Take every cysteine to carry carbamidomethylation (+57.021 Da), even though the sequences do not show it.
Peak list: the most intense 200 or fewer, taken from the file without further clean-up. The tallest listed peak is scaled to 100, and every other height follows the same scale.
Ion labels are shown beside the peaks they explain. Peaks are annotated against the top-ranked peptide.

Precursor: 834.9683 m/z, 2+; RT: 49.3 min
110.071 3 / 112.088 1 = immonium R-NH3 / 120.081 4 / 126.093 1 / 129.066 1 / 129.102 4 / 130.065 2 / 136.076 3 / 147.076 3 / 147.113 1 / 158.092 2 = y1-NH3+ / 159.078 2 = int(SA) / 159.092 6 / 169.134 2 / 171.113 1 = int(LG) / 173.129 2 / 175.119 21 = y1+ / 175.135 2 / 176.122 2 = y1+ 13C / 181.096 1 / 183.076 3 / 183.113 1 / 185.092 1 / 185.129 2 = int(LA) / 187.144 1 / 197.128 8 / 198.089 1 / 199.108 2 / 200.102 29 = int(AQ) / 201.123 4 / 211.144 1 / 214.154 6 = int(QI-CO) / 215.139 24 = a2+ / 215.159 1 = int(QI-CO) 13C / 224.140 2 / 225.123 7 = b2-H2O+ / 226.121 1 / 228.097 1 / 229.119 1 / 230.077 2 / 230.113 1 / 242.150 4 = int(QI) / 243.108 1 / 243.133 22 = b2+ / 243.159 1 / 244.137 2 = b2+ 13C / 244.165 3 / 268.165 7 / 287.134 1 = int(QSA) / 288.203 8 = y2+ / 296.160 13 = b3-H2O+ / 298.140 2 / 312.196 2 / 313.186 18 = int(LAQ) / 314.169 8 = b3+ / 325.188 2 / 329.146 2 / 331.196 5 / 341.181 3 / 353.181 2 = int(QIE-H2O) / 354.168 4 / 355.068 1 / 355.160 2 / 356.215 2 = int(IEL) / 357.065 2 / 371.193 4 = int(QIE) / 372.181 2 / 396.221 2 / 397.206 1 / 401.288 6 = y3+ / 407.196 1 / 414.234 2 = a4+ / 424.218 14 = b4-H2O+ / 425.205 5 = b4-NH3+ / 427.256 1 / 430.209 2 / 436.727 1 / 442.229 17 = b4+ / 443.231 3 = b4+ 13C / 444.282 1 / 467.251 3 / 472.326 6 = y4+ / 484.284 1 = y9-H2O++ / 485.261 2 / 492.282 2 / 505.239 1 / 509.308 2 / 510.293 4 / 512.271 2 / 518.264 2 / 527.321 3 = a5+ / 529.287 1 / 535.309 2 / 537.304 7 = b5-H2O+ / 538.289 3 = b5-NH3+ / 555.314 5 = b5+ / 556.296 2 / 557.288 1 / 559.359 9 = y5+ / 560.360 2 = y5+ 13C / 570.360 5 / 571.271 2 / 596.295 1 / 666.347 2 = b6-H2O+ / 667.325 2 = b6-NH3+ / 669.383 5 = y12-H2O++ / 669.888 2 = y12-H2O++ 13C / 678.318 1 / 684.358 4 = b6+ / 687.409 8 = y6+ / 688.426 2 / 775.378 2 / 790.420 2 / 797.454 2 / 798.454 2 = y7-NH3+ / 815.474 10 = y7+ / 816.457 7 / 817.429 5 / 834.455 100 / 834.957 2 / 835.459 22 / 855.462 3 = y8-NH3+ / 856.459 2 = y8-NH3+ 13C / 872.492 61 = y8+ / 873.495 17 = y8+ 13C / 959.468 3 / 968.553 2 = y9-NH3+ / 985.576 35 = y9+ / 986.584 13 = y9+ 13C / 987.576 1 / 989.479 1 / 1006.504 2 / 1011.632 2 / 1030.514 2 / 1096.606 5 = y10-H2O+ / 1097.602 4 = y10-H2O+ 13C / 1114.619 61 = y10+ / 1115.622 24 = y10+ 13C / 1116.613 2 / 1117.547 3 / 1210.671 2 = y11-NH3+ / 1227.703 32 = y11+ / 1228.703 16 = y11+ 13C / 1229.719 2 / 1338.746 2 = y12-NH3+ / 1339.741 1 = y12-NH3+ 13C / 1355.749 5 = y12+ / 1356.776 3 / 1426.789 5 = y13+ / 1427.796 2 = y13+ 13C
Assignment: ELAQIELGQQSALLR - 99%
PTMs: none | Elemental formula: C72H125N21O24 | Share of listed intensity explained: 65% | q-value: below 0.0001 | Observed mass: 1667.922 Da | Order taken from the database: E1-L2

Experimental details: The protease used was trypsin. The mass spectrometer used was Q Exactive, with HCD as the fragmentation method.